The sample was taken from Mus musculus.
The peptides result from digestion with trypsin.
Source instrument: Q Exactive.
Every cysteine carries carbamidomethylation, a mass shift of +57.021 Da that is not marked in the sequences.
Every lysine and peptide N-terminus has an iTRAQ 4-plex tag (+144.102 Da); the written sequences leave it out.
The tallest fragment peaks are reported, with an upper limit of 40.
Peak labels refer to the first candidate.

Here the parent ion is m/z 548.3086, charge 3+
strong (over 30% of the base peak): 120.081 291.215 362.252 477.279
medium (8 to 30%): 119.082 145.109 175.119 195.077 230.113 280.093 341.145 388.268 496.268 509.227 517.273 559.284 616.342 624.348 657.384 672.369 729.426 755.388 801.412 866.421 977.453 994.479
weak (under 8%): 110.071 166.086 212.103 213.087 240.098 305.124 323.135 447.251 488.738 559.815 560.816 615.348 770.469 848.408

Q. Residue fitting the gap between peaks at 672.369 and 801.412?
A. Peak-to-peak difference 129.043; matches glutamate (E), residue mass 129.043.

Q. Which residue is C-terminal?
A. Arginine, written R.

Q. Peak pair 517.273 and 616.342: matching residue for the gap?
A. A difference of 99.069 is observed; it matches valine (V), residue mass 99.068.

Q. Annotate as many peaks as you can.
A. y1 = 175.119, y4 = 517.273, y5 = 616.342, y6 = 729.426, b4 = 559.284, b5 = 672.369, b6 = 801.412, y8-H2O^2+ = 477.279, whole tag = 145.109

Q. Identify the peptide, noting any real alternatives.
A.
- GDLELEIIVLNDR (near certain, 99%)

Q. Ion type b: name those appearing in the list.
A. b4, b5 and b6.

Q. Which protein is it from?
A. Outer dense fiber protein 2 (Odf2, A3KGV1), residues 456 to 468.